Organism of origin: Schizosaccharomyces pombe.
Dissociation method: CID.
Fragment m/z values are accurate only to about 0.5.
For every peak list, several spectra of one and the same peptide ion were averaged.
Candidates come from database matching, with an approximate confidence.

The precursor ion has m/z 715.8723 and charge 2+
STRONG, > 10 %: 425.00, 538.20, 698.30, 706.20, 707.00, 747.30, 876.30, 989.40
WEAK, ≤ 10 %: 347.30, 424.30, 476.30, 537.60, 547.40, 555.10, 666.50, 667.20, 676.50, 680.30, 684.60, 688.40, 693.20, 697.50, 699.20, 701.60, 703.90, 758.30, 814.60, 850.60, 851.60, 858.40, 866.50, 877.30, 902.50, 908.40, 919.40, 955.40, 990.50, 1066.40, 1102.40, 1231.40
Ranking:
#1 QAELIEAEAESLK | 99%
Mods: none
Elemental formula: C61H103N15O24
Calculated monoisotopic mass: 1429.7300 Da
Intensity explained: 68%
Bond coverage: 8 of 12
Taxon: Schizosaccharomyces pombe
Order not fixed by the main ion series: Q1-E3, S11-K13
Peak assignments:
- y3, 347.30
- b4-18, 424.30
- b4-17, 425.00
- y4, 476.30
- b5-17, 538.20
- y5, 547.40
- b5, 555.10
- b6-17, 667.20
- y6, 676.50
- precursor-18^2, 707.00
- y7, 747.30
- y8-18, 858.40
- b8-18, 866.50
- y8, 876.30
- y8 13C, 877.30
- b9, 955.40
- y9, 989.40
- y9 13C, 990.50
- b10-18, 1066.40
- y10, 1102.40